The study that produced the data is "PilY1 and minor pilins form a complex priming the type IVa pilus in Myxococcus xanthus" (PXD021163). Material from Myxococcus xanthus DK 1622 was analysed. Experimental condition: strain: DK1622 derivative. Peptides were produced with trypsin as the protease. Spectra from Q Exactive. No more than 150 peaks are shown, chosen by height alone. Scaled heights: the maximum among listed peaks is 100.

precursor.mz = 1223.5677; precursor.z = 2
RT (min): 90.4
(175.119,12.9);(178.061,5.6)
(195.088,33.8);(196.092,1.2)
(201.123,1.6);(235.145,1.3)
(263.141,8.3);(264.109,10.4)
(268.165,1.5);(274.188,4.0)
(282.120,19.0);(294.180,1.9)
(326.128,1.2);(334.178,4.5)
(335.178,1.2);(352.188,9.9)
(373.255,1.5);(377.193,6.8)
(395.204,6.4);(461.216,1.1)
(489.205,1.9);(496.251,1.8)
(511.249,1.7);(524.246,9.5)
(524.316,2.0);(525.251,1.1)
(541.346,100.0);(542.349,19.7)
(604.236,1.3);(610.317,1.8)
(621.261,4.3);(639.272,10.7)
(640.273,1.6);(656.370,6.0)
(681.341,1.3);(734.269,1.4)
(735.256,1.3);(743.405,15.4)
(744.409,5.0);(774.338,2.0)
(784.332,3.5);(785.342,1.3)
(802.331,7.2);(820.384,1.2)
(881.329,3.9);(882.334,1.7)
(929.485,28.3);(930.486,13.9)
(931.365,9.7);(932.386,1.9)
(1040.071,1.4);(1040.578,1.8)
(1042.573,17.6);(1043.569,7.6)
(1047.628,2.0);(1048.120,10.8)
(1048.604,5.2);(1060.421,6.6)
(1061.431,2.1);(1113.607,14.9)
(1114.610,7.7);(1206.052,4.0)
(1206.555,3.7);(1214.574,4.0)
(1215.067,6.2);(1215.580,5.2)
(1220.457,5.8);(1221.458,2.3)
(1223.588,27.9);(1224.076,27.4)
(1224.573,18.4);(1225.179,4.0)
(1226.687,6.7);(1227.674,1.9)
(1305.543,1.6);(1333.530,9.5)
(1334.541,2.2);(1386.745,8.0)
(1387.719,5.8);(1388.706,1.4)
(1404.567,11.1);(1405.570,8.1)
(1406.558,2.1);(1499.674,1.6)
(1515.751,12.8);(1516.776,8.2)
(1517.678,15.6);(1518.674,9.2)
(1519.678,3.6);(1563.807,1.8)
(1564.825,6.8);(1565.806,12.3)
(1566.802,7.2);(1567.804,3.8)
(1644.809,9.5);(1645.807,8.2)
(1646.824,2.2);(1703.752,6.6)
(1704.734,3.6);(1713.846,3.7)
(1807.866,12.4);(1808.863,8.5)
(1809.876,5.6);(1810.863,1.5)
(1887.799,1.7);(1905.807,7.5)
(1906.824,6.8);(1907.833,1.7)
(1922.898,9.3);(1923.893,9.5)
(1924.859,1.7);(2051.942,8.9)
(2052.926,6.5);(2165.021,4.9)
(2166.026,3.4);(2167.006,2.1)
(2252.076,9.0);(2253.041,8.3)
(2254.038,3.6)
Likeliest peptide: GHSLEDYEEC(+57.02)LALWSDPAVVR (very strong)
Formula: C107H160N28O36S
Theoretical neutral mass: 2445.1271 Da
Intensity explained: 70%
Bonds covered: 18 of 20
Protein's organism: Myxococcus xanthus
Observed mass: 2445.121 Da
Residues whose order the peaks leave open: G1-H2, P17-A18
Peak assignments: 175.12: y1 | 195.09: b2 | 196.09: b2 13C | 201.12: SL internal | 264.11: b3-H2O | 268.17: PAV internal | 274.19: y2 | 282.12: b3 | 373.26: y3 | 377.19: b4-H2O | 395.20: b4 | 496.25: a5 | 524.25: b5 | 524.32: y5-NH3 | 525.25: b5 13C | 541.35: y5 | 542.35: y5 13C | 621.26: b6-H2O | 639.27: b6 | 640.27: b6 13C | 656.37: y6 | 743.41: y7 | 744.41: y7 13C | 774.34: a7 | 784.33: b7-H2O | 785.34: b7-H2O 13C | 802.33: b7 | 929.49: y8 | 930.49: y8 13C | 1042.57: y9 | 1043.57: y9 13C | 1060.42: b9 | 1061.43: b9 13C | 1113.61: y10 | 1114.61: y10 13C | 1214.57: p-H2O²⁺ | 1215.07: p-H2O²⁺ 13C | 1215.58: p-H2O²⁺ 13C2 | 1220.46: b10 | 1221.46: b10 13C | 1226.69: y11 | 1305.54: a11 | 1333.53: b11 | 1334.54: b11 13C | 1404.57: b12 | 1405.57: b12 13C | 1515.75: y13 | 1517.68: b13 | 1518.67: b13 13C | 1519.68: b13 13C2 | 1644.81: y14 | 1645.81: y14 13C | 1646.82: y14 13C2 | 1703.75: b14 | 1807.87: y15 | 1808.86: y15 13C | 1809.88: y15 13C2 | 1887.80: b16-H2O | 1905.81: b16 | 1906.82: b16 13C | 1907.83: b16 13C2 | 1922.90: y16 | 1923.89: y16 13C | 2051.94: y17 | 2165.02: y18 | 2166.03: y18 13C | 2252.08: y19